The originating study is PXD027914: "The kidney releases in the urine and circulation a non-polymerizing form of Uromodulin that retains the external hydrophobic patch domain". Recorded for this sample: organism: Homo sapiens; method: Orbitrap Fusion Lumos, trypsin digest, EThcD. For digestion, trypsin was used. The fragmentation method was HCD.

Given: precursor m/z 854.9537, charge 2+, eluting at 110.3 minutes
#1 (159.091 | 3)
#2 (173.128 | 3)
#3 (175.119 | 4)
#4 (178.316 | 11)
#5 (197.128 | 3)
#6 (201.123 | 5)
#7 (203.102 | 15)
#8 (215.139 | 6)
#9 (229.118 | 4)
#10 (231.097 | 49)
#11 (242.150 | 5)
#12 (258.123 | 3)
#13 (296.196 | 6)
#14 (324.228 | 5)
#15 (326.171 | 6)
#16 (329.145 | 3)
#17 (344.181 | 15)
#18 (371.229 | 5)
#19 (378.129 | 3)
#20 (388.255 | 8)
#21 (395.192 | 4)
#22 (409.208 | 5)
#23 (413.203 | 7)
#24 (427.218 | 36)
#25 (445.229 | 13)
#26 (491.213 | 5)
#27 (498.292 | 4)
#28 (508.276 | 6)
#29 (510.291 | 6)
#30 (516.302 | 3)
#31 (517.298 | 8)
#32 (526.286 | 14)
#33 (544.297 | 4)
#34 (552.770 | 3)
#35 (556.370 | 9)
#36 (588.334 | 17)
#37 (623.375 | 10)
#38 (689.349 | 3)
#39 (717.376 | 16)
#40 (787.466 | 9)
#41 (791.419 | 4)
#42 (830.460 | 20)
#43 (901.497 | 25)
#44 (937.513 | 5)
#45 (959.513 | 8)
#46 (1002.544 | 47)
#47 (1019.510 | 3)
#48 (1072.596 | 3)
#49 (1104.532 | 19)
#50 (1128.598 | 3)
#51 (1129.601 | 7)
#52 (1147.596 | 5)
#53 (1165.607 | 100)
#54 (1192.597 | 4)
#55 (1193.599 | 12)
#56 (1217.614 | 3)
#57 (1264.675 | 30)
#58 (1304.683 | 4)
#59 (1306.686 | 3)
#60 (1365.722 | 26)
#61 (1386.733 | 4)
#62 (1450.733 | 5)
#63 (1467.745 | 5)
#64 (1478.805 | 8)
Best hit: TELTVYTALEAEQLK, probability 0.99
Mods: none | Chemical formula: C76H125N17O27 | Matched intensity: 72% | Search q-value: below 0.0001 | Order not shown by the fragments: T1-E2, Q13-K15
Fragment assignments: y3 = 388.255; y4 = 517.298; y5 = 588.334; y6 = 717.376; y7 = 830.460; y8 = 901.497; y9 = 1002.544; y10 = 1165.607; y11 = 1264.675; y12 = 1365.722; y13 = 1478.805; b2 = 231.097; b3 = 344.181; b4 = 445.229; b5 = 544.297; b11 = 1192.597; y3-NH3 = 371.229; y10-H2O = 1147.596; b3-H2O = 326.171; b4-H2O = 427.218; b5-H2O = 526.286; b6-H2O = 689.349; a2 = 203.102; a5 = 516.302; internal TV-CO = 173.128; internal LT-H2O = 197.128; internal TV = 201.123; internal LT = 215.139; internal QL = 242.150; internal AEQ = 329.145